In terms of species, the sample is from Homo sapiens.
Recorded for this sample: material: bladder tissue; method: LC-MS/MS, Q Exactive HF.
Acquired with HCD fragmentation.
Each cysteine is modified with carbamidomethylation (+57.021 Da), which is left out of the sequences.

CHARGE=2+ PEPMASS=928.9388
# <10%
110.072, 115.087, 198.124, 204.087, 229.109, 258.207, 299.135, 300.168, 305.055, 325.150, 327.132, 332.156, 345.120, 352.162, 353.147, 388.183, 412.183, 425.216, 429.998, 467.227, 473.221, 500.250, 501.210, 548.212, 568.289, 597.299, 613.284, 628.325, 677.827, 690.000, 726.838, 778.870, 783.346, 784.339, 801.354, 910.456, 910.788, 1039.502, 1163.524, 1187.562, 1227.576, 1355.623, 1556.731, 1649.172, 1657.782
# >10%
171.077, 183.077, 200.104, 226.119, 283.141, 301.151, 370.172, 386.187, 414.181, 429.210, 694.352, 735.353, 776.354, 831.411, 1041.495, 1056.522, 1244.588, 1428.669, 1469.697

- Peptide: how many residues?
  The peptide has 18 residues.

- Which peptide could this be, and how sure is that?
  AQTSPQGMPQHPPAPQGQ
Confidence: 99%

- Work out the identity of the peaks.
  110.07 imm H
183.08 b2-17
198.12 int PQ-28
200.10 b2
226.12 int PQ
283.14 b3-18
301.15 b3
332.16 y3
370.17 b4-18
388.18 b4
412.18 y4-17
414.18 int PQGM
429.21 y4
467.23 b5-18
500.25 y5
597.30 y6
628.33 int PQHPPA
694.35 y7
726.84 y14-17(2+)
735.35 y14(2+)
778.87 y15(2+)
783.35 b8-18
801.35 b8
831.41 y8
1039.50 y10-17
1056.52 y10
1163.52 b11
1187.56 y11
1244.59 y12
1355.62 y13-17
1428.67 b14
1469.70 y14
1556.73 y15
1657.78 y16

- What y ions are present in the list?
  y3, y4, y5, y6, y7, y8, y10, y11, y12, y14, y15 and y16.

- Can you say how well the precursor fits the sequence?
  From the calculated m/z, 928.9390, an error of -0.3 ppm follows.

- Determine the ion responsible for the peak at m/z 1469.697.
  At m/z 1469.697: y14, corresponding to the last 14 residues (PQGMPQHPPAPQGQ), charge 1+.